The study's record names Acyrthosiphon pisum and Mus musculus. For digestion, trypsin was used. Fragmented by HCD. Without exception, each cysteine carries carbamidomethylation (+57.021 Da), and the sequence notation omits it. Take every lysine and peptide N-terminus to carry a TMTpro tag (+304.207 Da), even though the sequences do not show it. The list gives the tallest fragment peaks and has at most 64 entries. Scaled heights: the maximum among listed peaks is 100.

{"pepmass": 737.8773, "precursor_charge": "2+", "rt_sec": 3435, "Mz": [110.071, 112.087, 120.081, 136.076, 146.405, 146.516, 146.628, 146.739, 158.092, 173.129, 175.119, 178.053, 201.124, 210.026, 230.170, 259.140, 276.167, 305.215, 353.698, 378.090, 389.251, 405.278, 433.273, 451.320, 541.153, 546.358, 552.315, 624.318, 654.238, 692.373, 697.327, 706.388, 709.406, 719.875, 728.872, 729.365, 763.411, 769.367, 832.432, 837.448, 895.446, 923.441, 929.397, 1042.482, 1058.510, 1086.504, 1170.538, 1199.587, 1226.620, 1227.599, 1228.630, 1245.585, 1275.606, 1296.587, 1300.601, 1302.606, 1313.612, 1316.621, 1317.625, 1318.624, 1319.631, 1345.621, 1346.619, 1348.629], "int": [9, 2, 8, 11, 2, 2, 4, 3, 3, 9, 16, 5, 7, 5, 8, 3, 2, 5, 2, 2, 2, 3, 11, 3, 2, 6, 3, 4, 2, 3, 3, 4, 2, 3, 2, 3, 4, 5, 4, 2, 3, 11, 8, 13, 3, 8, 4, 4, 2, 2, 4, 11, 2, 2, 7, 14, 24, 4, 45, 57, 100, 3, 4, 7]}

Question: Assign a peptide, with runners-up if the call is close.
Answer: QLCGCYLTR
Estimated confidence: very strong

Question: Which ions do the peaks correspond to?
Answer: {"112.087": "R-NH3 immonium", "136.076": "Y immonium", "158.092": "y1-NH3", "175.119": "y1", "259.140": "y2-NH3", "276.167": "y2", "305.215": "whole tag", "378.090": "int. CGC", "389.251": "y3", "405.278": "a1", "433.273": "b1", "541.153": "int. CGCY", "546.358": "b2", "552.315": "y4", "706.388": "b3", "728.872": "p-H2O^2", "729.365": "p-NH3^2", "763.411": "b4", "769.367": "y6", "895.446": "a5", "923.441": "b5", "929.397": "y7", "1042.482": "y8", "1058.510": "a6", "1086.504": "b6", "1199.587": "b7"}